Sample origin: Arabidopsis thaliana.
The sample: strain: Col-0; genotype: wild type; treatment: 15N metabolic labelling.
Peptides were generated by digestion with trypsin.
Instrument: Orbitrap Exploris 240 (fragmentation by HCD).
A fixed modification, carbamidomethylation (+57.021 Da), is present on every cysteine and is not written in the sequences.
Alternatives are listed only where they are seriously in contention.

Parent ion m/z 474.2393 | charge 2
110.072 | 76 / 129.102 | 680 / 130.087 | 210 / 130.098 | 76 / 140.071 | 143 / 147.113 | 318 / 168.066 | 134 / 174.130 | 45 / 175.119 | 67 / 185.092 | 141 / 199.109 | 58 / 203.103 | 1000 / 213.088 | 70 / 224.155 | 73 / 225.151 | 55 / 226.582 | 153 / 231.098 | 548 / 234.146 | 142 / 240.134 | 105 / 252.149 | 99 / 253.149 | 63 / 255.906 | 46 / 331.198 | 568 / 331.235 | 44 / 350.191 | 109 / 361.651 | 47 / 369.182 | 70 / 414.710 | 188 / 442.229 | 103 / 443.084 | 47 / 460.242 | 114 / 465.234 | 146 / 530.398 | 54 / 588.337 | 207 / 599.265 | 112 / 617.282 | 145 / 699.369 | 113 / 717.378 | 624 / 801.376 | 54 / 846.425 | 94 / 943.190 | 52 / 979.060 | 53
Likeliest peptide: TEEKEPSK (confidence 99%)
Mods: none | Intensity explained: 79% | Bonds covered: 7 of 7 | Measured neutral mass: 946.464 Da
Identified fragments: 129.102 y1-H2O, 130.087 y1-NH3, 147.113 y1, 185.092 internal PS, 203.103 a2, 213.088 b2-H2O, 231.098 b2, 234.146 y2, 331.198 y3, 350.191 y6-H2O^2, 414.710 y7-H2O^2, 442.229 y4-H2O, 460.242 y4, 465.234 parent-H2O^2, 588.337 y5, 599.265 b5-H2O, 617.282 b5, 699.369 y6-H2O, 717.378 y6, 801.376 b7, 846.425 y7